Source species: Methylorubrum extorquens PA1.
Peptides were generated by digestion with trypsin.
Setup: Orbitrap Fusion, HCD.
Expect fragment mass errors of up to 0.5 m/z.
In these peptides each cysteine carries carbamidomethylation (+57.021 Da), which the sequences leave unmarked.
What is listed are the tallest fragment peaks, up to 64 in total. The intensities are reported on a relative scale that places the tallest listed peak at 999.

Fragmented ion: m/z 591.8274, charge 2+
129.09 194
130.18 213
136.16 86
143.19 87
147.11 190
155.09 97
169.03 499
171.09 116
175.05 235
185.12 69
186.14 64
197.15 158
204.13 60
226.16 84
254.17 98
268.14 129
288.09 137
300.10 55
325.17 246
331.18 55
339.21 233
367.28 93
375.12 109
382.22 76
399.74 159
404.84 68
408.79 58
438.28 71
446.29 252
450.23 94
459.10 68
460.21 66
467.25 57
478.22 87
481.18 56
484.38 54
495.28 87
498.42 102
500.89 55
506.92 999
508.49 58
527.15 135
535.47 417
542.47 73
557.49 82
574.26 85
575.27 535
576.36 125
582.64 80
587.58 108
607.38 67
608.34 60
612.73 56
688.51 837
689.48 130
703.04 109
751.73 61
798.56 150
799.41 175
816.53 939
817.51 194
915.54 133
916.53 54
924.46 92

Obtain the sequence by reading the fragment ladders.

Precursor (2+) at m/z 591.8274: neutral mass 1181.640 Da.

y series, C-terminal end first, starting from the mass of water plus a proton (19.018):
y1 175.05: +156.03 = R
y3 375.12: +200.07 = a mass that would fit A + E, or L/I + S, or T + V
y4 446.29: +71.17 = A
y5 575.27: +128.98 = E
y6 688.51: +113.24 = L/I
y7 816.53: +128.02 = K/Q
y8 915.54: +99.01 = V
Interval from the last y ion to the full peptide (MH+): 267.11 = an open gap

In the b series, reading runs from the N-terminus and begins at a proton (1.007):
b2 171.09: +170.08 = a mass that would fit A + V, or G + L/I
b3 268.14: +97.05 = P
b4 367.28: +99.14 = V
b5 495.28: +128.00 = K/Q

Reading, N- to C-terminus: [170.08]PV(K/Q)LEA[200.07]R (unresolved stretches are given as masses). L is written for L/I.

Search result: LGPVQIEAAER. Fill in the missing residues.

LG accounts for the 170.08 gap (calc. 170.106).
AE accounts for the 200.07 gap (calc. 200.080).
The whole peptide comes to 1181.640 Da, against 1181.640 measured.

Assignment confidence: 99%
Peak assignments: a2 = 143.19; b2 = 171.09; y1 = 175.05; b3 = 268.14; y5²⁺ = 288.09; a4 = 339.21; b4 = 367.28; y3 = 375.12; y7²⁺ = 408.79; y4 = 446.29; a5 = 467.25; b5-NH3 = 478.22; b5 = 495.28; y9²⁺ = 506.92; y10²⁺ = 535.47; y5 = 575.27; y5 isotope = 576.36; y6 = 688.51; y6 isotope = 689.48; y7-NH3 = 799.41; y7 = 816.53; y7 isotope = 817.51; y8 = 915.54; y8 isotope = 916.53